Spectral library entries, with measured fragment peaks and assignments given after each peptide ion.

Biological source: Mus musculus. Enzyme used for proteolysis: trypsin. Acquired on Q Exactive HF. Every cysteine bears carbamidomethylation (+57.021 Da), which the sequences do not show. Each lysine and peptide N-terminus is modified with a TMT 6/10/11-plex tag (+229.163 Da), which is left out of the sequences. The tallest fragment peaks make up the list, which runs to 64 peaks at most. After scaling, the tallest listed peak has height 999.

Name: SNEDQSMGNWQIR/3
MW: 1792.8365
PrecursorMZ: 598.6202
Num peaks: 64
120.08 115
136.08 139
138.06 72
143.08 106
158.09 172 y_1-NH3+
159.09 270 immonium W
170.06 59
175.12 577 y_1+
175.16 57
181.06 57
186.15 53
188.16 65
199.07 76
212.38 126
213.09 66
230.17 999 tag ion
235.13 102
248.18 63
255.11 56
270.11 53
271.18 52 y_2-NH3+
272.14 93
288.20 128 y_2+
297.64 120
298.12 71
315.14 93 int. WQ
317.20 207 b_1+
339.16 58
341.12 69
345.20 51
358.15 71 int. GNW
359.21 138
376.28 265
399.23 64 y_3-NH3+
403.25 102 a_2+
413.23 55 b_2-H2O+
416.26 186 y_3+
431.25 474 b_2+
442.32 53
447.31 82
472.30 116
491.24 206
528.33 95
532.29 242 a_3+
560.29 423 b_3+
601.34 126
602.34 130 y_4+
606.27 132
657.30 55 b_4-H2O+
675.31 721 b_4+
677.30 73
692.34 129
716.36 444
756.38 77 y_6-NH3+
773.41 461 y_6+
778.35 91
787.40 120
803.37 142 b_5+
862.41 65 a_6+
870.44 60
872.40 109 b_6-H2O+
890.41 76 b_6+
904.45 120 y_7+
991.48 100 y_8+
Confidence: 0.99

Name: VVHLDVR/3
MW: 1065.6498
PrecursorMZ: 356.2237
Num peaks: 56
141.10 13
142.10 75
145.12 10
157.11 13 y_1-H2O+
158.09 108 y_1-NH3+
161.10 11
166.06 13
173.09 11
173.15 15
175.12 363 y_1+
175.16 12
176.16 18
187.11 68 int. DV-CO
188.09 21
188.16 34
214.15 12
215.10 18 int. DV
223.16 47 int. HL-CO
229.12 19 int. LD
229.19 163
230.17 527 tag ion
239.15 13
248.18 15
249.18 17
251.15 36 int. HL
257.16 98 y_2-NH3+
261.19 13
268.98 12
269.19 57
269.98 19
273.21 11
274.19 999 y_2+
283.19 46 b_3++
285.01 118
286.01 247
288.17 162
301.24 294 a_1+
320.18 10 y_5++
328.23 48
328.25 65
329.24 780 b_1+
348.17 15
372.19 35 y_3-NH3+
376.28 41
384.32 11
389.21 130 y_3+
397.24 12 b_5++
400.31 126 a_2+
427.30 13
428.29 21
428.31 587 b_2+
502.30 52 y_4+
537.37 57 a_3+
565.37 74 b_3+
639.36 19 y_5+
709.53 18
Confidence: 0.99